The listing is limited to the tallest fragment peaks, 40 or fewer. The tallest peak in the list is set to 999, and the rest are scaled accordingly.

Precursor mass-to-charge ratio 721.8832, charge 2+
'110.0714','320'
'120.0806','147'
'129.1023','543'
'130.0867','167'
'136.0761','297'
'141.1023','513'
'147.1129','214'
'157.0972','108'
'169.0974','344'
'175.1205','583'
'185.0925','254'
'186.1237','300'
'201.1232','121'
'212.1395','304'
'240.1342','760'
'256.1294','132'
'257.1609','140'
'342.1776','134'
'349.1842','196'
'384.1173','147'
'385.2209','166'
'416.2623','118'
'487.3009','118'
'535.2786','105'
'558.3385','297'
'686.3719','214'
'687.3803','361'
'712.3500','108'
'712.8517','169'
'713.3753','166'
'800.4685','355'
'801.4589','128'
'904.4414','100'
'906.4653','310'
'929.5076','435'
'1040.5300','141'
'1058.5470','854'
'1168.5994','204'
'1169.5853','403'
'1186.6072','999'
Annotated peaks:
y_10 1186.6072
y_9 1058.5470
b_2-NH3 240.1342
y_1 175.1205
y_8 929.5076
y_10-NH3 1169.5853
y_6 687.3803
y_7 800.4685
y_5 558.3385
y_11²⁺ 686.3719
y_10-H2O 1168.5994
b_3 385.2209
precursor-NH3²⁺ 713.3753
y_9-H2O 1040.5300
b_2 257.1609
y_4 487.3009
y_3 416.2623
Sequences that fit:
* AK[Carbamidomethyl]QEELEAALQR (0.70)
Neutral mass: 1441.752 Da

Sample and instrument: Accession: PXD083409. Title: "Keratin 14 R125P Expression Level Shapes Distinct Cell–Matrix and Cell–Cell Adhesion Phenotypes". The sample originates from Homo sapiens. Sample conditions: material: integrin adhesion complexes from keratinocytes; time: 72 h culture; extract: DTBP-crosslinked integrin adhesion complex isolation, in-gel trypsin digestion. Digested with trypsin. MS/MS acquired on Q Exactive HF.